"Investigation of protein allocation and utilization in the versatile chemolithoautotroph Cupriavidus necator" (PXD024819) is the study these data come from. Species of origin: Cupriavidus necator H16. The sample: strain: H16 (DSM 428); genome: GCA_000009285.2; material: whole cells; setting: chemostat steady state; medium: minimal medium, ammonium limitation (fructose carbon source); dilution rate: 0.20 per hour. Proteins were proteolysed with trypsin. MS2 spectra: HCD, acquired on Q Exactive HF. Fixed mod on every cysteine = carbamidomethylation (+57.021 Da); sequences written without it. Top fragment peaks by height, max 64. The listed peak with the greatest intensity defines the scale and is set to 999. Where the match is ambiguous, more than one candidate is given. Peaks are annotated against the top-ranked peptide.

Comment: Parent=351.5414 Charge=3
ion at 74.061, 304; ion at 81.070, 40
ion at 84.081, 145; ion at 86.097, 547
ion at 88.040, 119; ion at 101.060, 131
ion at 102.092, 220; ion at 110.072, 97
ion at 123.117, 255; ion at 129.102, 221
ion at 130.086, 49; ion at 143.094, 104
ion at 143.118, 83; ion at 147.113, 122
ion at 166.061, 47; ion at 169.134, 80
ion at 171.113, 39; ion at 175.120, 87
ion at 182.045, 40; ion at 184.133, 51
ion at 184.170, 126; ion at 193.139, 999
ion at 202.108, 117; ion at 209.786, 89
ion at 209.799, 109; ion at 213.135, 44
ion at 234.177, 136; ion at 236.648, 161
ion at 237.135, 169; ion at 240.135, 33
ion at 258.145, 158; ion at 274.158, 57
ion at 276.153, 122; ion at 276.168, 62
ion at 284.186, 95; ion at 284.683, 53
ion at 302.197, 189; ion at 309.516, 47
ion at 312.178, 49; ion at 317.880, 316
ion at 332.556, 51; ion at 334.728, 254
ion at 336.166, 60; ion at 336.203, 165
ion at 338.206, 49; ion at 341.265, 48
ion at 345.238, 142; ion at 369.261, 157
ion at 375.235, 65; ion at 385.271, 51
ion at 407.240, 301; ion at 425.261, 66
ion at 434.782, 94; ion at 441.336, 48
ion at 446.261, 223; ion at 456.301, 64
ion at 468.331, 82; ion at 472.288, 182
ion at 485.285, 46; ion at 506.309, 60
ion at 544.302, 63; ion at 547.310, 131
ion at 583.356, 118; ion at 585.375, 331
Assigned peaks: 147.113 y1 +K | 74.061 y1²⁺ | 276.153 y2 +E | 446.261 y4 +GI | 547.310 y5 +T | 274.158 y5²⁺ | 237.135 b2 +VH | 336.203 b3 +V | 407.240 b4 +A | 506.309 b5 +V | 129.102 y1-H2O | 130.086 y1-NH3 | 258.145 y2-H2O | 84.081 imm(K-NH3) | 86.097 imm(L/I) | 110.072 imm(H)
Proposed peptide: VHVAVTGIEK, 99%
Formula: C47H81N13O14
Calculated monoisotopic mass: 1051.6026 Da
Explained intensity: 33%
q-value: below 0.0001
Protein: Iron-sulfur cluster-binding protein (H16_A1391, Q0KBU4)
Position in protein: 232-241
Organism: Cupriavidus necator
Order taken from the database: V1-H2, G7-I8